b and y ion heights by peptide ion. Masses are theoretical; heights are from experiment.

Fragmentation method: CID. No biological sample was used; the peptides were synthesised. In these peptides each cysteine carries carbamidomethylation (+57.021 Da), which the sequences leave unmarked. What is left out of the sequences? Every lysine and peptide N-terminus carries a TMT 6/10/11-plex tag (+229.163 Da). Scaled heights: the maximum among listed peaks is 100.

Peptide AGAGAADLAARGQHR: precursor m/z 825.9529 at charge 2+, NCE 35
743.389 100.0 b7
908.517 60.4 y8
738.897 21.9 b14^2+
1476.787 21.9 b14
497.258 12.5 y4
454.762 8.3 y8^2+
1154.648 7.3 b11
557.324 6.2 b5
628.362 5.2 b6
675.853 5.2 y14^2+
856.473 5.2 b8
429.266 4.2 b3
724.396 4.2 y6
927.510 4.2 b9
998.547 4.2 b10
486.287 3.1 b4
647.342 3.1 y13^2+
670.368 3.1 b13^2+
1339.728 3.1 b13
301.207 2.1 b1
358.229 2.1 b2
611.824 2.1 y12^2+
653.359 2.1 y5
1023.544 2.1 y9
1211.669 2.1 b12
312.178 1.0 y2
577.828 1.0 b11^2+
1094.581 1.0 y10
1222.640 1.0 y12

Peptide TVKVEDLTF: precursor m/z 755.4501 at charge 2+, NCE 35
565.845 100.0 b6^2+
672.911 17.0 b8^2+
622.387 14.0 b7^2+
508.331 13.0 b5^2+
430.286 3.0 b2
443.810 3.0 b4^2+
1080.614 2.0 y7
331.218 1.0 b1
787.544 1.0 b3
1015.655 1.0 b5
1130.682 1.0 b6
1179.682 1.0 y8

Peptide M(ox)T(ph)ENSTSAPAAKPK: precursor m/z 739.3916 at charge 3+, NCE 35
830.586 100.0 y3
535.360 58.0 y6^2+
473.328 43.0 y2
708.435 41.0 y10^2+
872.423 33.0 b12^2+
687.262 16.0 b3
1069.713 14.0 y6
614.395 13.0 y8^2+
765.456 12.0 y11^2+
376.276 10.0 y1
570.879 10.0 y7^2+
451.315 9.0 y4^2+
558.220 7.0 b2
664.919 7.0 y9^2+
801.305 7.0 b4
972.661 6.0 y5
377.206 5.0 b1
415.797 4.0 y3^2+
901.624 4.0 y4
920.484 4.0 y13^2+
989.385 3.0 b6
486.834 2.0 y5^2+
888.337 2.0 b5
1147.454 2.0 b8
1140.750 1.0 y7

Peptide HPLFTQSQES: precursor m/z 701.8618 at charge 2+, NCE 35
649.341 100.0 b9^2+
584.819 31.0 b8^2+
577.366 24.0 b3
367.229 20.0 b1
724.434 20.0 b4
953.541 20.0 b6
679.289 14.0 y6
1036.495 14.0 y9
520.790 11.0 b7^2+
825.482 11.0 b5
826.358 11.0 y7
578.242 9.0 y5
1040.573 9.0 b7
477.274 8.0 b6^2+
450.183 4.0 y4
1168.631 4.0 b8
363.151 3.0 y3
235.092 1.0 y2
413.245 1.0 b5^2+
464.282 1.0 b2

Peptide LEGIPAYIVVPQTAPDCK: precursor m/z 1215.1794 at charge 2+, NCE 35
1145.582 100.0 y8
1284.776 74.0 b10
1787.956 36.0 y14
642.402 35.0 b4
1185.708 24.0 b9
748.386 18.0 y4
1086.640 17.0 b8
1244.651 16.0 y9
536.306 15.0 y2
529.318 13.0 b3
973.556 12.0 b7
1343.719 12.0 y10
1456.803 7.0 y11
472.297 6.0 b2
819.423 6.0 y5
1681.973 6.0 b14
810.492 5.0 b6
920.471 5.0 y6
1619.866 4.0 y12
1894.052 4.0 b16
1509.888 2.0 b12
1610.936 2.0 b13
1958.062 2.0 y16
1048.529 1.0 y7

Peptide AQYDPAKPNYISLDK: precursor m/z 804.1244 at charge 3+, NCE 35
852.508 100.0 y11^2+
707.356 59.0 b4
616.856 21.0 b7^2+
1018.049 17.0 b14^2+
376.276 13.0 y1
1178.662 12.0 y8
691.419 8.0 y4
860.477 7.0 b11^2+
768.464 5.0 y9^2+
722.403 4.0 b9^2+
903.993 3.0 b12^2+
1055.583 3.0 y14^2+
1232.704 3.0 b7
1329.757 3.0 b8
301.207 2.0 b1
429.266 2.0 b2
491.303 2.0 y2
592.329 2.0 b3
604.387 2.0 y3
910.022 2.0 y12^2+
960.535 2.0 b13^2+
967.566 2.0 y6
991.554 2.0 y13^2+
875.446 1.0 b6
1081.609 1.0 y7

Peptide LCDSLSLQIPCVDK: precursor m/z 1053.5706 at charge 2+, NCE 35
847.455 100.0 y5
1259.687 65.0 b9
1146.603 41.0 b8
376.276 34.0 y1
618.312 34.0 b3
1018.544 29.0 b7
1488.829 29.0 y11
960.539 23.0 y6
1730.865 18.0 b13
818.428 13.0 b5
905.460 13.0 b6
1288.713 12.0 y9
1088.597 7.0 y7
1201.681 7.0 y8
491.303 6.0 y2
705.344 6.0 b4
590.371 5.0 y3
750.402 5.0 y4
882.447 5.0 y13^2+
343.254 4.0 b1
1763.887 4.0 y13
503.285 3.0 b2
644.860 3.0 y9^2+
701.402 3.0 y10^2+
744.918 3.0 y11^2+
1615.839 3.0 b12
1401.797 2.0 y10
1516.770 2.0 b11
1603.856 2.0 y12
601.344 1.0 y8^2+

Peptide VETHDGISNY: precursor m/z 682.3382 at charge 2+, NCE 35
591.801 100.0 b9^2+
491.264 34.0 b7^2+
434.722 33.0 b6^2+
534.780 24.0 b8^2+
981.520 22.0 b7
811.415 15.0 b5
696.388 12.0 b4
406.211 10.0 b5^2+
458.281 7.0 b2
383.156 5.0 y3
559.329 5.0 b3
668.289 5.0 y6
868.436 5.0 b6
906.395 3.0 y8
329.239 2.0 b1
553.262 2.0 y5
805.348 2.0 y7
1068.552 2.0 b8
296.124 1.0 y2
496.240 1.0 y4
1035.438 1.0 y9

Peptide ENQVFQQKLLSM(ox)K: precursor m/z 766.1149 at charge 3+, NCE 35
844.001 100.0 b10^2+
730.917 66.7 b8^2+
787.459 66.7 b9^2+
969.566 33.3 y12^2+

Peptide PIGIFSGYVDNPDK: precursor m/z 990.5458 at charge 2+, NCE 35
1278.693 100.0 b10
702.398 94.0 y4
376.276 56.0 y1
1604.816 50.0 b13
588.355 32.0 y3
610.413 27.0 b4
1370.679 27.0 y10
1392.736 26.0 b11
497.328 22.0 b3
757.481 21.0 b5
1064.598 19.0 b8
1223.611 19.0 y9
817.425 17.0 y5
844.513 17.0 b6
1136.578 16.0 y8
1163.666 16.0 b9
1540.785 16.0 y12
440.307 14.0 b2
916.494 13.0 y6
901.534 9.0 b7
1079.557 6.0 y7
491.303 5.0 y2
1483.763 4.0 y11
827.438 3.0 y13^2+
612.309 2.0 y9^2+
1489.789 2.0 b12
1653.869 2.0 y13
540.282 1.0 y7^2+
742.385 1.0 y11^2+

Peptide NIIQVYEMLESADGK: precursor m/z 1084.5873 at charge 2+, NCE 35
1371.666 100.0 y10
433.297 84.0 y2
698.440 72.0 b4
797.508 60.0 b5
570.381 39.0 b3
1735.877 38.0 b13
457.297 36.0 b2
706.393 35.0 y5
948.520 31.0 y7
960.572 31.0 b6
1220.655 31.0 b8
1208.603 28.0 y9
1462.781 26.0 b10
835.436 25.0 y6
1470.735 25.0 y11
1089.614 23.0 b7
1333.739 23.0 b9
1598.793 23.0 y12
1711.877 19.0 y13
344.213 18.0 b1
376.276 17.0 y1
548.324 10.0 y3
619.361 9.0 y4
1549.813 7.0 b11
1824.961 6.0 y14
799.900 5.0 y12^2+
1792.899 4.0 b14
912.984 2.0 y14^2+
1620.850 2.0 b12
474.764 1.0 y7^2+